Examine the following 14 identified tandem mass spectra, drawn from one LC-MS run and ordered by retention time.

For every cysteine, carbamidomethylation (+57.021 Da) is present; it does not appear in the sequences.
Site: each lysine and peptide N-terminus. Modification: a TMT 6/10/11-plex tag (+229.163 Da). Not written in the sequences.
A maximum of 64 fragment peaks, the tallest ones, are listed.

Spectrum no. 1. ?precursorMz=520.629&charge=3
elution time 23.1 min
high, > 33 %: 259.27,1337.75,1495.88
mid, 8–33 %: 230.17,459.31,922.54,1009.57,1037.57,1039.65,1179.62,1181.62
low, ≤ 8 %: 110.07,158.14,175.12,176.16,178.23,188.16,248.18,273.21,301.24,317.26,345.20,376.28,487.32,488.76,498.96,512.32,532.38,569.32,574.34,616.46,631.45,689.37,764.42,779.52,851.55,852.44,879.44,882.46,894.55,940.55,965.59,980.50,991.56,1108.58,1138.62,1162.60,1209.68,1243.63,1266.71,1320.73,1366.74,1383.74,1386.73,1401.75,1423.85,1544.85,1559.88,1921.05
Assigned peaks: 230.17 = tag ion; 376.28 = y1; 459.31 = y2-CH4SO; 574.34 = y3-CH4SO; 616.46 = a2; 689.37 = y4-CH4SO; 779.52 = a3; 894.55 = a4; 922.54 = b4; 1009.57 = a5; 1037.57 = b5; 1559.88 = prec
Peptide call: GKYDDM[Oxidation]K
Confidence: 0.90
Bond coverage: 3 of 6; From protein: Foldase protein PrsA (prsA, P24327); Stretches of unproven order: G1-D4

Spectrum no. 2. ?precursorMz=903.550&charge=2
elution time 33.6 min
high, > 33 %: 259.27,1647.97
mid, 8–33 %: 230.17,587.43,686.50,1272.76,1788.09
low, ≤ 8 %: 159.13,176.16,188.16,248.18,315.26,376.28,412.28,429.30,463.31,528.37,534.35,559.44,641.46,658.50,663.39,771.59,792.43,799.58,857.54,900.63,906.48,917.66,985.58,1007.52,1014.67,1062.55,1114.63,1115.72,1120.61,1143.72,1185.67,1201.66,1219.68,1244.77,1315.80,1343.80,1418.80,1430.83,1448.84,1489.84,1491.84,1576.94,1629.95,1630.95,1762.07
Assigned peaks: 230.17 = tag ion; 376.28 = y1; 463.31 = y2; 534.35 = y3; 559.44 = a1; 587.43 = b1; 658.50 = a2; 663.39 = y4; 686.50 = b2; 771.59 = a3; 792.43 = y5; 799.58 = b3; 900.63 = b4; 906.48 = y6; 1007.52 = y7; 1014.67 = b5; 1115.72 = a6; 1120.61 = y8; 1143.72 = b6; 1201.66 = y9-H2O; 1219.68 = y9; 1244.77 = a7; 1272.76 = b7; 1315.80 = a8; 1343.80 = b8; 1430.83 = b9
Peptide call: KVLTNEEASK
Confidence: 0.99
Bond coverage: 9 of 9; From protein: ATP-dependent protease ATPase subunit ClpY (clpY, P39778); Stretches of unproven order: none

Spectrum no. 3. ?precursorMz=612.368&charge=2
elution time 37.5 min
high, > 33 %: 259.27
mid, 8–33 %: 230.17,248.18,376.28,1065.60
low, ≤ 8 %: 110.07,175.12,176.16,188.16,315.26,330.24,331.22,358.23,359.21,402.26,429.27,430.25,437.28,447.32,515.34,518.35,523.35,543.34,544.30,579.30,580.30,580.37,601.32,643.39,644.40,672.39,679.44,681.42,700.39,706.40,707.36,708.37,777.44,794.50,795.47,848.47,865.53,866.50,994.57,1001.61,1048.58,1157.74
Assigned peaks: 230.17 = tag ion; 331.22 = a1; 359.21 = b1; 376.28 = y1; 402.26 = a2; 430.25 = b2; 447.32 = y2; 515.34 = a3; 518.35 = y3; 543.34 = b3; 681.42 = y4; 706.40 = b4; 777.44 = b5; 794.50 = y5; 848.47 = b6; 865.53 = y6
Peptide call: EAIYAAK
Confidence: 0.90
Bond coverage: 6 of 6; From protein: Pyridoxine kinase (pdxK, P39610); Stretches of unproven order: none
Probably co-isolated: QADGVFK/2 at m/z 611.86, with 429.27 = b2; 523.35 = y2; 544.30 = b3; 601.32 = b4; 679.44 = y4; 700.39 = b5

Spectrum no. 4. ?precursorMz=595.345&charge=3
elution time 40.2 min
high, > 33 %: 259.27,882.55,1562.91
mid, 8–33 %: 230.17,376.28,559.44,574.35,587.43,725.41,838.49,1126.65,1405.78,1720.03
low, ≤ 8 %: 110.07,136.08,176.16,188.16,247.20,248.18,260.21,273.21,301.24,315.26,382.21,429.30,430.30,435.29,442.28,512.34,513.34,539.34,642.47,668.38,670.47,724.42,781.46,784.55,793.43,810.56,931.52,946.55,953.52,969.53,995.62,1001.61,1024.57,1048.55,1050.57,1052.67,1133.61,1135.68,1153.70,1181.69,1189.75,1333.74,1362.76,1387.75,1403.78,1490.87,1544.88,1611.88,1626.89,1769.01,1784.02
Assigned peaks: 136.08 = immonium Y; 230.17 = tag ion; 376.28 = y1; 539.34 = y2; 559.44 = a1; 587.43 = b1; 668.38 = y3; 670.47 = b2-CH4SO; 725.41 = y4; 838.49 = y5; 882.55 = b4-CH4SO; 946.55 = b4; 953.52 = y6; 1050.57 = y7; 1133.61 = y8-CH4SO; 1181.69 = b7-CH4SO
Peptide call: KM[Oxidation]PDIGEYK
Confidence: 0.99
Bond coverage: 8 of 8; From protein: Iron-sulfur cluster assembly protein SufB (sufB, O32162); Stretches of unproven order: none

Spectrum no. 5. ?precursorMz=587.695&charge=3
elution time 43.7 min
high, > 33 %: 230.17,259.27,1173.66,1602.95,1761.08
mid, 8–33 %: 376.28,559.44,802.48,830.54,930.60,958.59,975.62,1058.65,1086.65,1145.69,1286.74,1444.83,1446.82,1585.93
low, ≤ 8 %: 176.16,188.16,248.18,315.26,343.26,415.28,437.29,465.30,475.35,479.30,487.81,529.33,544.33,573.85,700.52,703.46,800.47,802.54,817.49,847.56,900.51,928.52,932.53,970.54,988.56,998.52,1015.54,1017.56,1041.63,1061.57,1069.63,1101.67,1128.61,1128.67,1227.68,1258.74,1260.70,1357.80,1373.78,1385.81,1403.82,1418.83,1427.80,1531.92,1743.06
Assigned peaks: 230.17 = tag ion; 315.26 = a1; 343.26 = b1; 376.28 = y1; 415.28 = b3++; 475.35 = y2; 700.52 = b2; 703.46 = y4; 932.53 = y6; 1061.57 = y7; 1173.66 = b6; 1258.74 = a7; 1286.74 = b7; 1385.81 = b8; 1418.83 = y8; 1761.08 = prec
Peptide call: LKENDDLVK
Confidence: 0.99
Bond coverage: 7 of 8; From protein: Spore germination protein A1 (gerAA, P07868); Stretches of unproven order: N4-D5

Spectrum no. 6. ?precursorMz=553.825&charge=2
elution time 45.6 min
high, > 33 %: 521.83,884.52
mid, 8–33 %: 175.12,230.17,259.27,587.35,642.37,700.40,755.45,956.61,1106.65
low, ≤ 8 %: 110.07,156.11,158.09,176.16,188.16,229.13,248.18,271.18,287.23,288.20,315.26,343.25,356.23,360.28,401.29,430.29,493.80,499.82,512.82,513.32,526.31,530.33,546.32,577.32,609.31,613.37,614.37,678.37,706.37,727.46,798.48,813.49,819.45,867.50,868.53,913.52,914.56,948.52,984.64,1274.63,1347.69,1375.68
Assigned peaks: 158.09 = y1-NH3; 175.12 = y1; 230.17 = tag ion; 271.18 = y2-NH3; 288.20 = y2; 315.26 = a1; 343.25 = b1; 401.29 = y3; 430.29 = b2; 513.32 = b3-CH4SO; 521.83 = prec-CH4SO++; 530.33 = y4; 577.32 = b3; 613.37 = y5-CH4SO; 642.37 = b4-CH4SO; 678.37 = a4; 700.40 = y6-CH4SO; 706.37 = b4; 755.45 = b5-CH4SO; 819.45 = b5; 868.53 = b6-CH4SO; 1106.65 = prec
Peptide call: ISM[Oxidation]EILR
Confidence: 0.90
Bond coverage: 6 of 6; Stretches of unproven order: none

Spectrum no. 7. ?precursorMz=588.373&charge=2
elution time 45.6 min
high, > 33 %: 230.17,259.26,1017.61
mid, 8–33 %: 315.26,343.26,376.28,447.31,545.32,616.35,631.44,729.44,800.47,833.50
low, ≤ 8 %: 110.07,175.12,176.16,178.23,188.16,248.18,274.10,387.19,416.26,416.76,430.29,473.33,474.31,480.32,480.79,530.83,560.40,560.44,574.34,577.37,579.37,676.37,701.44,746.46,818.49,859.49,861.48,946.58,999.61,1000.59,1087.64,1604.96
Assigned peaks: 230.17 = tag ion; 274.10 = internal SDA; 315.26 = a1; 343.26 = b1; 376.28 = y1; 387.19 = internal SDAI; 430.29 = b2; 447.31 = y2; 545.32 = b3; 560.40 = y3; 579.37 = prec-H2O++; 616.35 = b4; 631.44 = y4; 701.44 = a5; 729.44 = b5; 746.46 = y5; 800.47 = b6; 833.50 = y6
Peptide call: LSDAIAK
Confidence: 0.90
Also possible: ISDAIAK [0.05]
Bond coverage: 6 of 6; From protein: 5-oxoprolinase subunit A (pxpA, P42963); Stretches of unproven order: none

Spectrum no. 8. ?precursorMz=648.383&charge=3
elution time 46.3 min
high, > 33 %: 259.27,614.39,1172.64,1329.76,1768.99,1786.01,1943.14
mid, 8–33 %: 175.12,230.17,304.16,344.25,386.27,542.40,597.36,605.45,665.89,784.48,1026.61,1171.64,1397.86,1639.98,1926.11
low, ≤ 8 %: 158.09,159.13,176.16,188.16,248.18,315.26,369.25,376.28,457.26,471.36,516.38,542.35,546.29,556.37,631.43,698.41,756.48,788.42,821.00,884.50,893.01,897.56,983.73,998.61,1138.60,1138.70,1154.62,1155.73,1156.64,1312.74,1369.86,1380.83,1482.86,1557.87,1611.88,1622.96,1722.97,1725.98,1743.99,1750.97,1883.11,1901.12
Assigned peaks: 158.09 = y1-NH3; 175.12 = y1; 230.17 = tag ion; 304.16 = y2; 386.27 = b1; 471.36 = a2; 542.35 = internal PSK; 546.29 = y4; 597.36 = b3-NH3; 614.39 = b3; 784.48 = internal PSKLE; 788.42 = y6; 897.56 = internal PSKLEL; 1138.70 = b6-NH3; 1155.73 = b6; 1312.74 = y9-NH3; 1329.76 = y9; 1369.86 = a8; 1380.83 = b8-NH3; 1397.86 = b8; 1557.87 = y11; 1622.96 = b10-NH3; 1639.98 = b10; 1943.14 = prec
Peptide call: RIDPSKLELEER
Confidence: 0.99
Bond coverage: 6 of 11; From protein: Small ribosomal subunit protein uS5 (rpsE, P21467); Stretches of unproven order: I2-D3, P4-K6, L7-E8, L9-E10

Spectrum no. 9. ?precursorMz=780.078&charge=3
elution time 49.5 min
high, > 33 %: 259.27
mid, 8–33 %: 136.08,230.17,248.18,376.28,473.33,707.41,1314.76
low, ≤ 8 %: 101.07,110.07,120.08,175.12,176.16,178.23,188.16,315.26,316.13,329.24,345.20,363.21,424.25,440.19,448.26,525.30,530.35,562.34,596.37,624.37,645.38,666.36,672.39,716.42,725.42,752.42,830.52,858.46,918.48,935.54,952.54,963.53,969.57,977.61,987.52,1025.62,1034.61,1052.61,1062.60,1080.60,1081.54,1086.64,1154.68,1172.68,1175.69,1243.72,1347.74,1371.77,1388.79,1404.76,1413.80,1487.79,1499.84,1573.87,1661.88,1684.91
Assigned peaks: 101.07 = immonium Q; 110.07 = immonium H; 136.08 = immonium Y; 230.17 = tag ion; 363.21 = b5++; 376.28 = y1; 424.25 = b2; 448.26 = b7++; 525.30 = b3; 562.34 = y3; 624.37 = b4; 645.38 = y4-CH4SO; 707.41 = b5-H2O; 716.42 = y5-CH4SO; 725.42 = b5; 918.48 = y7-CH4SO; 952.54 = b8; 1052.61 = a9; 1062.60 = b9-H2O; 1080.60 = b9; 1081.54 = y8-CH4SO
Peptide call: GHTVTIGGQLYSDAM[Oxidation]GEK
Confidence: 0.99
Bond coverage: 9 of 17; From protein: Manganese-binding lipoprotein MntA (mntA, O34385); Stretches of unproven order: G1-H2, I6-G7, L10-M15, G16-E17

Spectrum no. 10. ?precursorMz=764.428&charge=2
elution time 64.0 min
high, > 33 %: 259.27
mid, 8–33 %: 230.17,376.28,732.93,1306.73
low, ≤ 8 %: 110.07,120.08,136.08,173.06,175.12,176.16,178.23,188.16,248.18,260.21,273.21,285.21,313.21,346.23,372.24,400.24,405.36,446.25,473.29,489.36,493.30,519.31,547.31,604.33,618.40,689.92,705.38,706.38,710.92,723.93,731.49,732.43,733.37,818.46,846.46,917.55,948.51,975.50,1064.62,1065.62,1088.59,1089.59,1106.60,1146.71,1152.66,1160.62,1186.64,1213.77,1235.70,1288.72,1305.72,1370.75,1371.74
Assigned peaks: 120.08 = immonium F; 230.17 = tag ion; 376.28 = y1; 400.24 = b2-CH4SO; 489.36 = y2; 547.31 = b3-CH4SO; 604.33 = b4-CH4SO; 618.40 = y3; 731.49 = y4; 732.43 = prec-CH4SO++; 733.37 = b5-CH4SO; 846.46 = b6-CH4SO; 917.55 = y6; 975.50 = b7-CH4SO; 1064.62 = y7
Peptide call: M[Oxidation]SFGELELK
Confidence: 0.90
Bond coverage: 6 of 8; From protein: Uncharacterized beta-barrel protein YwiB (ywiB, O07624); Stretches of unproven order: M1-S2, G4-E5

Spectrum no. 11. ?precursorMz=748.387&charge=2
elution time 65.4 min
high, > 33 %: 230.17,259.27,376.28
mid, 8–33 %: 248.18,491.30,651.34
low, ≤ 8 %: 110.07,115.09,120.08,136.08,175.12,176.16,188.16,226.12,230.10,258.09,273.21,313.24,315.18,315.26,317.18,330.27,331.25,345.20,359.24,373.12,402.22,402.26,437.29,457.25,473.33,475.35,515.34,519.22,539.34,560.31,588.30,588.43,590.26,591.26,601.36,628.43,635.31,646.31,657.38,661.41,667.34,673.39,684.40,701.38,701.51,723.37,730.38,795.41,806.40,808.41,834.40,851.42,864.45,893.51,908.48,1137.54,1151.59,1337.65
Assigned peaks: 136.08 = immonium Y; 175.12 = y1; 230.17 = tag ion; 345.20 = b1; 359.24 = y3; 402.22 = b2; 560.31 = a3; 588.30 = b3; 673.39 = a4; 701.38 = b4; 795.41 = y7; 864.45 = b5; 908.48 = y8; 1137.54 = b8; 1151.59 = y10
Peptide call: DGWLYTGDLAR
Confidence: 0.90
Bond coverage: 7 of 10; From protein: Long-chain-fatty-acid--CoA ligase (lcfB, O07610); Stretches of unproven order: T6-D8, L9-A10

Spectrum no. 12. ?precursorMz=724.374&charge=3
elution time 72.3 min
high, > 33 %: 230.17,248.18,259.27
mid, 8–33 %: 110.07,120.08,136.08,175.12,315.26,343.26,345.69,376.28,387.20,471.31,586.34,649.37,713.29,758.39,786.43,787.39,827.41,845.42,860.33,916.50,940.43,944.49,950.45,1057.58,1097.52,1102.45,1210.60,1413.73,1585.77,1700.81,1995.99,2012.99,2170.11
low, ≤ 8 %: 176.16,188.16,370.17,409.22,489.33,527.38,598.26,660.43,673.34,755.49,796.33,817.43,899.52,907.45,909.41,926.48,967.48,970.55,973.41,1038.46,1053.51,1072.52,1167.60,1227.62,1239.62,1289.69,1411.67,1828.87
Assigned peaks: 120.08 = immonium F; 136.08 = immonium Y; 175.12 = y1; 230.17 = tag ion; 315.26 = a1; 343.26 = b1; 345.69 = y5++; 370.17 = y3-NH3; 387.20 = y3; 471.31 = b2; 586.34 = b3; 673.34 = y5-NH3; 758.39 = b5; 787.39 = y6-NH3; 817.43 = a6; 827.41 = b6-H2O; 845.42 = b6; 916.50 = a7; 926.48 = b7-H2O; 944.49 = b7; 950.45 = y7-NH3; 967.48 = y7; 1057.58 = b8; 1097.52 = y8-NH3; 1210.60 = y9-NH3; 1413.73 = y11; 1585.77 = y13; 1700.81 = y14; 1828.87 = y15
Peptide call: IQDGDSVIFYNFRPDR
Confidence: 0.99
Bond coverage: 11 of 15; From protein: 2,3-bisphosphoglycerate-independent phosphoglycerate mutase (gpmI, P39773); Stretches of unproven order: G4-D5, Y10-N11, F12-R13, P14-D15

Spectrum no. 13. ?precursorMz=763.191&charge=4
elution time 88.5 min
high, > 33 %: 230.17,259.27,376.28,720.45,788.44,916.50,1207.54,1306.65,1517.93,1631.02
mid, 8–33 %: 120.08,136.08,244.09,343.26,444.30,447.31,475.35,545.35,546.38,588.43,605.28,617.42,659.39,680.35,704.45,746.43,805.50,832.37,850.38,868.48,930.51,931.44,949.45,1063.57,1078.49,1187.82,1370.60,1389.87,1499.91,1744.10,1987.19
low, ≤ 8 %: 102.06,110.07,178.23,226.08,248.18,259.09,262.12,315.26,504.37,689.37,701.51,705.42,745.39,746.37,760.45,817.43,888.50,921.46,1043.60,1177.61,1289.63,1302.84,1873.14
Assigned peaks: 102.06 = immonium E; 120.08 = immonium F; 226.08 = internal NE-H2O; 230.17 = tag ion; 244.09 = internal NE; 262.12 = internal FN; 315.26 = a1; 343.26 = b1; 376.28 = y1; 444.30 = b2; 475.35 = y2; 545.35 = b3; 588.43 = y3; 659.39 = b4; 689.37 = internal SDKE; 701.51 = y4; 788.44 = b5; 888.50 = a6; 916.50 = b6; 1063.57 = b7; 1177.61 = b8; 1187.82 = y6; 1289.63 = b9-NH3; 1302.84 = y7; 1306.65 = b9; 1389.87 = y8; 1499.91 = y9-H2O; 1517.93 = y9; 1631.02 = y10; 1744.10 = y11; 1873.14 = y12; 1987.19 = y13
Peptide call: ITTNEQFNELIQSDKEIIVK
Confidence: 0.99
Bond coverage: 18 of 19; From protein: Thioredoxin-like protein YdbP (ydbP, P96611); Stretches of unproven order: K15-E16

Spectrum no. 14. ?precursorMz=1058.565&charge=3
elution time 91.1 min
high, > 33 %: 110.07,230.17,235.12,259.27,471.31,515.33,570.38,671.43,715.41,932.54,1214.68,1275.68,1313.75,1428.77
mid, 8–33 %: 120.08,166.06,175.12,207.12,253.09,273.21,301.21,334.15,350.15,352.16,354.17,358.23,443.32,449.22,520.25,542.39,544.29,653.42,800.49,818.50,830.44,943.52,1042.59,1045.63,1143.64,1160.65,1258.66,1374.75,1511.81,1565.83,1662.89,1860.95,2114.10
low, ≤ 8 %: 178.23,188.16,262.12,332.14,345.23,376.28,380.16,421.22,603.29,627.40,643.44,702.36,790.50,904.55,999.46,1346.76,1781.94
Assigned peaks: 110.07 = immonium H; 120.08 = immonium F; 175.12 = y1; 207.12 = internal HP-CO; 230.17 = tag ion; 235.12 = internal HP; 253.09 = internal HD; 262.12 = internal FN; 273.21 = a1; 301.21 = b1; 345.23 = y3; 350.15 = internal PHD; 352.16 = internal DVH; 358.23 = b2; 443.32 = a3; 449.22 = internal DVHP; 471.31 = b3; 515.33 = y5; 520.25 = internal PHDVA; 542.39 = a4; 570.38 = b4; 643.44 = a5; 653.42 = b5-H2O; 671.43 = b5; 715.41 = y7; 790.50 = a6; 800.49 = b6-H2O; 818.50 = b6; 830.44 = y8; 904.55 = a7; 932.54 = b7; 943.52 = y9; 1042.59 = y10; 1045.63 = b8; 1143.64 = y11; 1160.65 = b9; 1214.68 = y12; 1258.66 = b10-NH3; 1275.68 = b10; 1313.75 = y13; 1346.76 = a11; 1374.75 = b11; 1428.77 = y14; 1511.81 = b12; 1565.83 = y15; 1662.89 = y16; 1781.94 = y17-H2O; 1860.95 = b15; 2114.10 = b18-H2O
Peptide call: AGLVTFNLDDVHPHDVATVLDAEGIAVR
Confidence: 0.99
Bond coverage: 24 of 27; From protein: Cysteine desulfurase SufS (sufS, O32164); Stretches of unproven order: A22-E23, G24-I25, A26-V27

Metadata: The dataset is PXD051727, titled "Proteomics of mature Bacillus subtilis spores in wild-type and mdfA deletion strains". The sample comes from Bacillus subtilis PY79. Sample details: strain: PY79; material: mature spores; extract: high pH reversed-phase peptide fraction; fraction: 4. Proteins were proteolysed with trypsin. What were the spectra measured on? Orbitrap Fusion.